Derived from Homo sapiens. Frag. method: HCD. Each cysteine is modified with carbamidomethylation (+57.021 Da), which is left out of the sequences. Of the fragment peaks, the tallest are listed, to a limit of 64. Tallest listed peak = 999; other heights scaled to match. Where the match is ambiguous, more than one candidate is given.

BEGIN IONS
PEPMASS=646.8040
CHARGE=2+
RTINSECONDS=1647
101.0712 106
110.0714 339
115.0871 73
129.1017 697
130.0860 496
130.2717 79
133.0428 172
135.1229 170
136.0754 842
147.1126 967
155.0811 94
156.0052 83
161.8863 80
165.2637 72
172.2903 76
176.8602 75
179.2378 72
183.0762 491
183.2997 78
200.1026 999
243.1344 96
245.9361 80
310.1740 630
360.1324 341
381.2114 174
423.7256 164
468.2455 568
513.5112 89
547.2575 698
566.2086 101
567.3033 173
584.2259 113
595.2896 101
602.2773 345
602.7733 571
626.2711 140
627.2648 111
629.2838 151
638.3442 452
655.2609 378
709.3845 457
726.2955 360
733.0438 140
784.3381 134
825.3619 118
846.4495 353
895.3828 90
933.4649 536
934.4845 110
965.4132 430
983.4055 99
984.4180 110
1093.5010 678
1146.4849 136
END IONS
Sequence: AQCSHAAVSAYK [0.99]
Theoretical neutral mass: 1291.5979 Da | Precursor mass error: -3.5 ppm | Intensity explained: 86% | Bond coverage: 10 of 11 | Protein's organism: Homo sapiens | Neutral mass: 1291.593 Da | Order not fixed by the main ion series: A1-Q2
Assignments: y1 (147.1126) | y2 (310.1740) | y3 (381.2114) | y4 (468.2455) | y5 (567.3033) | y6 (638.3442) | y7 (709.3845) | y8 (846.4495) | y8^2+ (423.7256) | y9 (933.4649) | y10 (1093.5010) | y10^2+ (547.2575) | b2 (200.1026) | b3 (360.1324) | b5 (584.2259) | b6 (655.2609) | b7 (726.2955) | b8 (825.3619) | b11 (1146.4849) | y1-H2O (129.1017) | y1-NH3 (130.0860) | y11-H2O^2+ (602.2773) | y11-NH3^2+ (602.7733) | b2-NH3 (183.0762) | b5-H2O (566.2086) | b9-NH3 (895.3828) | b10-H2O (965.4132) | a6 (627.2648) | imm. Q (101.0712) | imm. H (110.0714) | imm. C(cam) (133.0428) | imm. Y (136.0754)